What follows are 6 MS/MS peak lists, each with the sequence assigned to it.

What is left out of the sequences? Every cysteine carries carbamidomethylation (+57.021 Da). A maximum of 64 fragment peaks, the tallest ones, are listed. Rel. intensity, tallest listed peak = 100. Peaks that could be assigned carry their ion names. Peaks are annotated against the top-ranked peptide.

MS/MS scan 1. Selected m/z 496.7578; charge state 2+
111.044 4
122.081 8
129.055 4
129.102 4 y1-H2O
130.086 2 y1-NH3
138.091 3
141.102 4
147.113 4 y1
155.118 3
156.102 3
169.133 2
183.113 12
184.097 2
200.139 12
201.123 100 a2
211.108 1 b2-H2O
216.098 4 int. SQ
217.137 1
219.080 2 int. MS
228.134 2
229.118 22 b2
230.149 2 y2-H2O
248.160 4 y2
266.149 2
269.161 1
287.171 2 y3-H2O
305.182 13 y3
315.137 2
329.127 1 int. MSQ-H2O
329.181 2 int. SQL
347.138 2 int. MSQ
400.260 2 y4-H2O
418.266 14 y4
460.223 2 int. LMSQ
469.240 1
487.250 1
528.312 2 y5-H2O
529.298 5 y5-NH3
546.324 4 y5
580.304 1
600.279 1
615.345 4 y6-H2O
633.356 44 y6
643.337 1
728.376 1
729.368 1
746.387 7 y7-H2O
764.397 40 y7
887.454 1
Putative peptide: N[+0.9840]LMSQLGTK - 0.99
Mods: deamidation on N1
Precursor error: +0.2 ppm
Bond coverage: 7 of 8
Species: Homo sapiens

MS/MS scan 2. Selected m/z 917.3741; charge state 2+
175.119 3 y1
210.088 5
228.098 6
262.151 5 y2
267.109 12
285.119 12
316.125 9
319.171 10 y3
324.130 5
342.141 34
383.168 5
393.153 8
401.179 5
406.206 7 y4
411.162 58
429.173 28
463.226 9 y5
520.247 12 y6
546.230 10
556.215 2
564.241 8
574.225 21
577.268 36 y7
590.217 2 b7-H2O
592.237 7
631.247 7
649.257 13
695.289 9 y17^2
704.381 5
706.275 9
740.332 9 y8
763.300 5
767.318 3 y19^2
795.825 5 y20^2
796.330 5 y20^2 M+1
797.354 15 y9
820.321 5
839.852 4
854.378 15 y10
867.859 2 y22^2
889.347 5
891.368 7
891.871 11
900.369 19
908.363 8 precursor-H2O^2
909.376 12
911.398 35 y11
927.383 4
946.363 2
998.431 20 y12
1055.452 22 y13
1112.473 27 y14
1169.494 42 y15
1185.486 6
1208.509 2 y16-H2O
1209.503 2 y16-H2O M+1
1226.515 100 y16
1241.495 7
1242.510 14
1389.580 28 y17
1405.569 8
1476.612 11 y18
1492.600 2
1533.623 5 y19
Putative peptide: [+42.0106]-GGSGGSYGGGGSGGGYGGGSGSR - 0.99
Mods: acetylation on the N-terminus
Precursor error: +1.4 ppm
Bond coverage: 21 of 22
Species: Homo sapiens

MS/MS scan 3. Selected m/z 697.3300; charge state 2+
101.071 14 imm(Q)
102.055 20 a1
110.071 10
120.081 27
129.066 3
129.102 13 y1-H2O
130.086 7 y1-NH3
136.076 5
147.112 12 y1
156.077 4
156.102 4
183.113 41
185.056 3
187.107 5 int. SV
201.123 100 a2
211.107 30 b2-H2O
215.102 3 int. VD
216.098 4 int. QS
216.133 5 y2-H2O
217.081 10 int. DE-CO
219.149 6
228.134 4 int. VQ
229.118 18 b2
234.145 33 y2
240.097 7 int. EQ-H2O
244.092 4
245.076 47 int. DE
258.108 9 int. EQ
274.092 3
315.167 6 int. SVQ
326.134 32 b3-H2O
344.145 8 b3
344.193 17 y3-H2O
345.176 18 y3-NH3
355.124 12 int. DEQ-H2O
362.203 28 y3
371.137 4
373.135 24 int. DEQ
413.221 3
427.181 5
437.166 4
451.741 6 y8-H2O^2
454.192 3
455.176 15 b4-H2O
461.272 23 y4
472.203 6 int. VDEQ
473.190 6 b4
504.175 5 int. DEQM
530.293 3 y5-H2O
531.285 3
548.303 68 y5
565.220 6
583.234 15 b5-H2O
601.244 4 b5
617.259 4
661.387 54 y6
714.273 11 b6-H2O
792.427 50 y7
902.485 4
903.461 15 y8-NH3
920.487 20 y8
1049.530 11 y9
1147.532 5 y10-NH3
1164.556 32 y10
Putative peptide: EVDEQMLSVQSK as its M+1 isotope - 0.90
Mods: none
Bond coverage: 10 of 11
Species: Homo sapiens

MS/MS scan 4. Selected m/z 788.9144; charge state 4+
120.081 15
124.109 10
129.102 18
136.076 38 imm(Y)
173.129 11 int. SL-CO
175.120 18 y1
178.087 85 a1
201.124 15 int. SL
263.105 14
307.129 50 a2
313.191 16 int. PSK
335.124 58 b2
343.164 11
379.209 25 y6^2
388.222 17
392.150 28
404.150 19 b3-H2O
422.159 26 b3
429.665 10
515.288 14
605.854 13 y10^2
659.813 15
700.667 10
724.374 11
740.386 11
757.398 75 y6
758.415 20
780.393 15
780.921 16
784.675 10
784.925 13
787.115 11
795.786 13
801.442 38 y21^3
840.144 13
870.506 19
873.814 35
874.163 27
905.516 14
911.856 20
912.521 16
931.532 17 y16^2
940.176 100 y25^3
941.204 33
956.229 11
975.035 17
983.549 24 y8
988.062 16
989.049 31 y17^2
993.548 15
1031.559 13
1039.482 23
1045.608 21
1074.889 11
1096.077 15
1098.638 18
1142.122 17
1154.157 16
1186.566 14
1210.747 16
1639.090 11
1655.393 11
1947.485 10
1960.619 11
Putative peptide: [+42.0106]-YESLTDPSKLDSGKELHINLIPNKQDR - 0.90
Mods: acetylation on the N-terminus
Precursor error: +4.3 ppm
Bond coverage: 9 of 26
Species: Homo sapiens

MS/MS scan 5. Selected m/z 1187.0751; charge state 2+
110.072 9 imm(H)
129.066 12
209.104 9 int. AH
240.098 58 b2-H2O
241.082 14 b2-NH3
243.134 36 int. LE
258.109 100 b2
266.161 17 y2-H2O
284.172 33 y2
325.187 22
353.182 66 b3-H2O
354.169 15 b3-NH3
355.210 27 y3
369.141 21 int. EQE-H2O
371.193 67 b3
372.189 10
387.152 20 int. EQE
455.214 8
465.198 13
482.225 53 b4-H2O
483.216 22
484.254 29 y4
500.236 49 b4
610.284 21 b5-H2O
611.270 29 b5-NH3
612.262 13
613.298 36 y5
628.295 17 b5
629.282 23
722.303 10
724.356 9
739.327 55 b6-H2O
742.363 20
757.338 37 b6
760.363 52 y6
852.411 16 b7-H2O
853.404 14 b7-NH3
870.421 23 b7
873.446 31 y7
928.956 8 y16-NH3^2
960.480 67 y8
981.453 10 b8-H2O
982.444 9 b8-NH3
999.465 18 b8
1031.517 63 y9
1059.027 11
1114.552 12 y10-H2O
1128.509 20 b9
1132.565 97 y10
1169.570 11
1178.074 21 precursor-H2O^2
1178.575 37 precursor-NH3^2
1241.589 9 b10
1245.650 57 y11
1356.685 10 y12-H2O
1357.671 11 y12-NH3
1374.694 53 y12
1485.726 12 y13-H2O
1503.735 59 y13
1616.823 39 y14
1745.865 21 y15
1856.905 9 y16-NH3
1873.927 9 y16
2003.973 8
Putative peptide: EQLEQELEELTASLFEEAHK - 0.99
Mods: none
Precursor error: -1.1 ppm
Bond coverage: 17 of 19
Species: Homo sapiens

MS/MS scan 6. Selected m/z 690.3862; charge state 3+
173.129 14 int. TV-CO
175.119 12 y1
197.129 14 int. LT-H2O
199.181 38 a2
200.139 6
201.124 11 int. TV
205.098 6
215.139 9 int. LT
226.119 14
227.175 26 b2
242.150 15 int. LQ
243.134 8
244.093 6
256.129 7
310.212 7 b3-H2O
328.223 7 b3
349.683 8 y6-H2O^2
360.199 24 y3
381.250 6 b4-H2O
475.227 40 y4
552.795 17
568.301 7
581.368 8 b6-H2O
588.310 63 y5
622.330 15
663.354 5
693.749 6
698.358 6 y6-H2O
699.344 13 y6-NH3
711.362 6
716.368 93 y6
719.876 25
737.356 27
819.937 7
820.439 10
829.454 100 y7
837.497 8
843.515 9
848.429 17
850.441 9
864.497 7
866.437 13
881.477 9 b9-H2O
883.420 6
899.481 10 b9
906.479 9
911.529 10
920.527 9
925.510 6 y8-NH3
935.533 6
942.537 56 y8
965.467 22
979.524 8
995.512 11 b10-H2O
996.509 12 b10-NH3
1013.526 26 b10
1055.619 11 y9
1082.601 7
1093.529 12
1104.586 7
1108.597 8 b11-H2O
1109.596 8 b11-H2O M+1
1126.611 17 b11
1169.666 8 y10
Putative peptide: ILTATVDNANILLQIDNAR as its M+1 isotope - 0.90
Mods: none
Bond coverage: 11 of 18
Species: Homo sapiens

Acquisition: Derived from Homo sapiens. The protease here was trypsin. Fragmentation mode: HCD.